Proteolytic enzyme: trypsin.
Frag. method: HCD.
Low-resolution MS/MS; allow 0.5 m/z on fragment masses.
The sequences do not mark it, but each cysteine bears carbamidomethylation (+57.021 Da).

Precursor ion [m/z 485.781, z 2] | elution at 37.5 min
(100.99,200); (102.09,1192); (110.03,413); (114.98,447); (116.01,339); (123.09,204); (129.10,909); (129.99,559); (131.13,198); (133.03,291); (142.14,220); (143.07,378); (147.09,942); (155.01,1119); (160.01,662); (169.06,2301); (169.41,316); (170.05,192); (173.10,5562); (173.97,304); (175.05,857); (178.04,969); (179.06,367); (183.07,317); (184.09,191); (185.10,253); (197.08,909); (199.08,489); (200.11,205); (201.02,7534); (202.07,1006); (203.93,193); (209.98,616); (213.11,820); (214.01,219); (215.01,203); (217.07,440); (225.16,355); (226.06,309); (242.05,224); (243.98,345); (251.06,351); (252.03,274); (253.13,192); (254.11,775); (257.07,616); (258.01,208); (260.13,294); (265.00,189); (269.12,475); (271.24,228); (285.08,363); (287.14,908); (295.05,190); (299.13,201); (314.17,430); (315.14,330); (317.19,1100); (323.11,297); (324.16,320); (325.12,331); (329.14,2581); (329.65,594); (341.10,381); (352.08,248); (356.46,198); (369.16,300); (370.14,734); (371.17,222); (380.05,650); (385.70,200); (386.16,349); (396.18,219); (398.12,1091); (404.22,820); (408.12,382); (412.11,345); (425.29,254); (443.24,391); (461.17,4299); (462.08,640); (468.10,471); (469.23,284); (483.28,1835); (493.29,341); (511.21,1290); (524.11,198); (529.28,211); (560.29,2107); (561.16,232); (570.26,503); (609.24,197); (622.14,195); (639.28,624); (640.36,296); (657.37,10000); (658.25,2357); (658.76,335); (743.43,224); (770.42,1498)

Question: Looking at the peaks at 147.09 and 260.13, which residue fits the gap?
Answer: The peaks are 113.04 apart, matching leucine or isoleucine (L/I) with residue mass 113.08.

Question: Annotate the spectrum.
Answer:
147.09 → y(1) +K
260.13 → y(2) +I
317.19 → y(3) +G
404.22 → y(4) +S
461.17 → y(5) +G
560.29 → y(6) +V
657.37 → y(7) +P
329.14 → y(7)++
770.42 → y(8) +I
201.02 → b(2) +AE
314.17 → b(3) +I
129.10 → y(1)-H2O
299.13 → y(3)-H2O
443.24 → y(5)-H2O
183.07 → b(2)-H2O
173.10 → a(2)
462.08 → y(5) M+1
561.16 → y(6) M+1
658.25 → y(7) M+1

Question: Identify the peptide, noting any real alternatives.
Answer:
  AEIPVGSGIK, probability 0.99